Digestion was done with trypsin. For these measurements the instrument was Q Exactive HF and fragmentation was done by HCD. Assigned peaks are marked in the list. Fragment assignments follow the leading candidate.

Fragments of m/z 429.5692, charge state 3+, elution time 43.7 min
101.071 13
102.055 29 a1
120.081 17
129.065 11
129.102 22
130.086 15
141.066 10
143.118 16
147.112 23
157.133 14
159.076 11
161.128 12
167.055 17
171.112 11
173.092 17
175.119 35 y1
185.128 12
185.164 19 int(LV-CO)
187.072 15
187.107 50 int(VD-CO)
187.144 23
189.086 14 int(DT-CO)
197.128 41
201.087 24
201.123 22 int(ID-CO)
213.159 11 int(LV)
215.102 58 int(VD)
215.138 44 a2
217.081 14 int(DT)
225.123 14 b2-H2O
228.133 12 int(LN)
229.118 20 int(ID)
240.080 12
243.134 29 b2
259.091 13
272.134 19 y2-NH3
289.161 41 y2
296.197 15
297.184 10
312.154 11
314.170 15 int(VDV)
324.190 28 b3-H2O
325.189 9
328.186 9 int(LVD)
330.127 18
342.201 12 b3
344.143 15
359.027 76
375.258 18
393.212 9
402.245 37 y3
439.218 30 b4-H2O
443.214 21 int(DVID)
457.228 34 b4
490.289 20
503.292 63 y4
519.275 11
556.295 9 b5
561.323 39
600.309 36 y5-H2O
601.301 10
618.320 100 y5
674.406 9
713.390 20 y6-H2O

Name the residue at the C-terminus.
That is arginine (R).

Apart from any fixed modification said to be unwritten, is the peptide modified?
Nope.

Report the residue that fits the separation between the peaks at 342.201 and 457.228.
The two peaks differ by 115.027; this matches aspartate (D), residue mass 115.027.

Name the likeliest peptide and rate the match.
#1 ELVDVIDTLNR - 0.99

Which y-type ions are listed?
y1, y2, y3, y4 and y5.

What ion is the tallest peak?
The m/z 618.320 peak is y5, meaning the last 5 residues (DTLNR), charge 1+.

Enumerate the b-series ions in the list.
b2, b3, b4 and b5.